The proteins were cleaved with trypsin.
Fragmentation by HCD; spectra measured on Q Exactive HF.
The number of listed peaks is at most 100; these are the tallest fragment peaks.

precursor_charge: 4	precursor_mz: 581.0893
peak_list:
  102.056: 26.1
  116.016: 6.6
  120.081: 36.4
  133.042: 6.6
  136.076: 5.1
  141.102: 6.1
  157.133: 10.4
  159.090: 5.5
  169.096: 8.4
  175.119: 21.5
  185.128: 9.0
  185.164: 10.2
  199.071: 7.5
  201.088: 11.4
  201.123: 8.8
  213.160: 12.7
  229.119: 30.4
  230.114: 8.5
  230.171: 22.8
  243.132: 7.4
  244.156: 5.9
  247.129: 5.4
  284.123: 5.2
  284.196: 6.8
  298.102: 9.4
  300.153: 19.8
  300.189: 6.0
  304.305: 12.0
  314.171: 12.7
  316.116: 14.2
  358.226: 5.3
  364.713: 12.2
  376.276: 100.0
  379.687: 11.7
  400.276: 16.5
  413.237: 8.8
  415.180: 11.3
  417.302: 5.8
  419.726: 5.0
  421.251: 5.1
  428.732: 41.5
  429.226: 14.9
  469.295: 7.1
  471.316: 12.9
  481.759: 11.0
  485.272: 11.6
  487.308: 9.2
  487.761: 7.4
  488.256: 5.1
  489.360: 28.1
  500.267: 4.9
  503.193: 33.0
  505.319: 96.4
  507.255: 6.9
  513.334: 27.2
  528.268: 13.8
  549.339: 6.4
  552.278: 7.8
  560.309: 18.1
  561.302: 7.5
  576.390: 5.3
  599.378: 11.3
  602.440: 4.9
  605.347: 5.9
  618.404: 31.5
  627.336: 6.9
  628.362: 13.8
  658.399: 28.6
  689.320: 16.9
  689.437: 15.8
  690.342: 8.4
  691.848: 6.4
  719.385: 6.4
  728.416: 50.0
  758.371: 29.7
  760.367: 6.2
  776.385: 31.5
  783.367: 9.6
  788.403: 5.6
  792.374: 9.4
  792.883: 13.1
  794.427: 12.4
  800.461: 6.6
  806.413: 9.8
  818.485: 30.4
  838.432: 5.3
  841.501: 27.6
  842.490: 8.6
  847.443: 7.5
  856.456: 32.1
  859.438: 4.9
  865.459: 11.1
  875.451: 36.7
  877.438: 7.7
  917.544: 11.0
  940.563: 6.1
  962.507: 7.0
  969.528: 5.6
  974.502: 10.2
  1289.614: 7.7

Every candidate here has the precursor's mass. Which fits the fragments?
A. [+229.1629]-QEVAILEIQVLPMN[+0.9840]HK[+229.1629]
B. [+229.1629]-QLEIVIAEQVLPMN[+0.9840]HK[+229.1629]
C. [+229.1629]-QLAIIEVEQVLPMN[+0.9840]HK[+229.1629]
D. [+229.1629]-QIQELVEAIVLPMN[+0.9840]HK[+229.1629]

Answer: D
Series b and y, matched ions: 8 for A, 9 for B, 9 for C and 13 for D.

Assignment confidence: 99%
Fragment annotation: y1 376.28 | y2 513.33 | y3 628.36 | y5 856.46 | y5 2+ 428.73 | y6 969.53 | y6 2+ 485.27 | b1 358.23 | b2 471.32 | b3 599.38 | b4 728.42 | b5 841.50 | b6 940.56 | int AIV 284.20 | int VEA 300.15 | int EAI 314.17 | int LVEA 413.24 | Imm-E 102.06 | whole tag 230.17